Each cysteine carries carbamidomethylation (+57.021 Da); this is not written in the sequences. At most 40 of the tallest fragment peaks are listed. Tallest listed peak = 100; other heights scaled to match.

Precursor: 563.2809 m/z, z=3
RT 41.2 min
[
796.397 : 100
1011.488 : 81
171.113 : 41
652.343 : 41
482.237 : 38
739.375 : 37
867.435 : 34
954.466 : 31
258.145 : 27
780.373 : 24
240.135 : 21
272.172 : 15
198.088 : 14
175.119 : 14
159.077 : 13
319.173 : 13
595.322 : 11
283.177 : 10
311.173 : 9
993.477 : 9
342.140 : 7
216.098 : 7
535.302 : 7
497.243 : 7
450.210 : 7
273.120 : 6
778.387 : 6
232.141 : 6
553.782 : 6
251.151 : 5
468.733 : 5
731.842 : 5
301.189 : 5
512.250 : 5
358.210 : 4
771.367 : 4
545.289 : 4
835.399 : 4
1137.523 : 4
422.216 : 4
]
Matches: {"KPEDNLRPEGEFEK": "90%"}
Modified residues: none
Elemental formula: C73H114N20O26
Precursor error: -0.3 ppm
Matched intensity: 9%
Cleavages seen: 4 of 13
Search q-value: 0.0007
Neutral mass: 1686.821 Da
Peaks accounted for: 835.399: y7; 731.842: y12^2; 780.373: y13^2; 771.367: b13^2; 258.145: y2-H2O
Further peaks fit a co-eluting peptide: IGSAGSGIYSGR (2+), giving 171.113: b2; 175.119: y1; 232.141: y2; 319.173: y3; 482.237: y4; 595.322: y5; 652.343: y6; 739.375: y7; 796.397: y8; 867.435: y9; 954.466: y10; 1011.488: y11

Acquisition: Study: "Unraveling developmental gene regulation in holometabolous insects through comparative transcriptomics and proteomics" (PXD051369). The biological source of the sample is Bombyx mori. The sample: material: whole animal; time: pupa, day 3 post-pupation; stage: pupa. The digestion used trypsin. MS instrument: Orbitrap Exploris 480 | fragmentation: HCD.